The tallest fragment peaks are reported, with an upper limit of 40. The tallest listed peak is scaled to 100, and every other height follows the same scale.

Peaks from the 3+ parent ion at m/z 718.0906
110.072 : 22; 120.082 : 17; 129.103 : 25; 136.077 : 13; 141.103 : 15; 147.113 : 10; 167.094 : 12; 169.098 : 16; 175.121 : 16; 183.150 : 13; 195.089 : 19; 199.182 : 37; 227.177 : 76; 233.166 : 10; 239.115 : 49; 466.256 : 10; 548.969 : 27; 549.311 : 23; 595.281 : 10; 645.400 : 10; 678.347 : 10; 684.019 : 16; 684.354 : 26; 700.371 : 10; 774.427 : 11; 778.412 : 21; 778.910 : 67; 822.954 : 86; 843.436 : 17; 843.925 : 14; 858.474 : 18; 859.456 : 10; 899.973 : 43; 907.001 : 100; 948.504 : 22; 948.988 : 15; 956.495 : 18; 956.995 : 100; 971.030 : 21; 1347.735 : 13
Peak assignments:
147.11 y1
1347.74 y13
774.43 y15^2
822.95 y16^2
858.47 y17^2
907.00 y18^2
227.18 b2
129.10 y1-18
199.18 a2
ID: LLIPAPLSPALQADLQATAVK with a sodium ion in place of a proton (+21.982 Da); the site is not settled (0.40)

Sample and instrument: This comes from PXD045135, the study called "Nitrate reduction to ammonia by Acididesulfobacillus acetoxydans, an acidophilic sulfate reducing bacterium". Organism of origin: Acididesulfobacillus acetoxydans. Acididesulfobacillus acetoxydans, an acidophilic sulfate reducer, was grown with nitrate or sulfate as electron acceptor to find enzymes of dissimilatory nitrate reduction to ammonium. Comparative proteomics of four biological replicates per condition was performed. Recorded for this sample: strain: DSM 29876; material: cells; medium: anoxic basal medium with glycerol and yeast extract; time: mid-exponential phase; treatment: nitrate as electron acceptor (20 mM nitrate). The protease used was trypsin. Spectra were recorded on Orbitrap Exploris 480 using HCD fragmentation.